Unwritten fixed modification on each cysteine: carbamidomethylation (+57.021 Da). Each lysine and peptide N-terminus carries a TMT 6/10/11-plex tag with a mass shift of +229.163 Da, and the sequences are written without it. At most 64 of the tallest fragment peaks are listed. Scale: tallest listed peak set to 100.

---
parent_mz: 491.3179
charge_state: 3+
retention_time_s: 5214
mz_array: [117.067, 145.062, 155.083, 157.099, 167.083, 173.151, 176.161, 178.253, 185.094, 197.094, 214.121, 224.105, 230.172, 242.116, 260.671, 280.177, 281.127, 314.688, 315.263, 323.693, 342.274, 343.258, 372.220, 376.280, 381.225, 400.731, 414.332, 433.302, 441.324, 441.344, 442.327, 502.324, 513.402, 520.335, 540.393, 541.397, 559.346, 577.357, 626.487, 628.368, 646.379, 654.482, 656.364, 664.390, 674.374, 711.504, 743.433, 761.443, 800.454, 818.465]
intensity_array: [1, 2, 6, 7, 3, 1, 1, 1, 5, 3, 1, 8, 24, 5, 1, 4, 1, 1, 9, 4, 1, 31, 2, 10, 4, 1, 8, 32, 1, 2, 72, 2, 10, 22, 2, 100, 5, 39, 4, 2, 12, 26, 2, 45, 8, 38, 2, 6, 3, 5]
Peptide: LVVIGPSGSGK (prob. 99%)
Modifications: only the fixed ones
Molecular formula: C61[13C]8H120N14[15N]2O18
Calculated monoisotopic mass: 1470.9176 Da
Explained intensity: 95%
Bonds covered: 10 of 10
Protein match: ABC transporter related (Dhaf_1042, B8FZM8)
Residues: 30-40
Organism: Desulfitobacterium hafniense
Peak identities:
- int SG-CO, 117.067
- int SG, 145.062
- int GP, 155.083
- int PS-CO, 157.099
- int PS-H2O, 167.083
- int PS, 185.094
- int GPS-H2O, 224.105
- intact tag, 230.172
- int GPS, 242.116
- y3++, 260.671
- y4-H2O++, 280.177
- a1+, 315.263
- y5-H2O++, 323.693
- b1+, 343.258
- y6-H2O++, 372.220
- y1+, 376.280
- y6++, 381.225
- y7-H2O++, 400.731
- a2+, 414.332
- y2+, 433.302
- b2+, 442.327
- y3-H2O+, 502.324
- a3+, 513.402
- y3+, 520.335
- b3+, 541.397
- y4-H2O+, 559.346
- y4+, 577.357
- a4+, 626.487
- y5-H2O+, 646.379
- b4+, 654.482
- y5+, 664.390
- b5+, 711.504
- y6-H2O+, 743.433
- y6+, 761.443
- y7-H2O+, 800.454
- y7+, 818.465

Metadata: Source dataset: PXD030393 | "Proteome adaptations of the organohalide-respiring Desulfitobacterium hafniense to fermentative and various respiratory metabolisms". Sampled organism(s): Desulfitobacterium hafniense DCB-2. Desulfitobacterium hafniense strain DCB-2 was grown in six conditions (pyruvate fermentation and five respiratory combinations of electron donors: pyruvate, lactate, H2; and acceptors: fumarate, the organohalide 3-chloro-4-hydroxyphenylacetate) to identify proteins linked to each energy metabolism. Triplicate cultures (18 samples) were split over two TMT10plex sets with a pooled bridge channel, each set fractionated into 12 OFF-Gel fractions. Sample details: strain: DCB-2; material: cells; extract: OFF-Gel peptide fraction; fraction: 12. Digestion enzyme: trypsin. The instrument was Orbitrap Fusion Lumos, and the fragmentation method was HCD.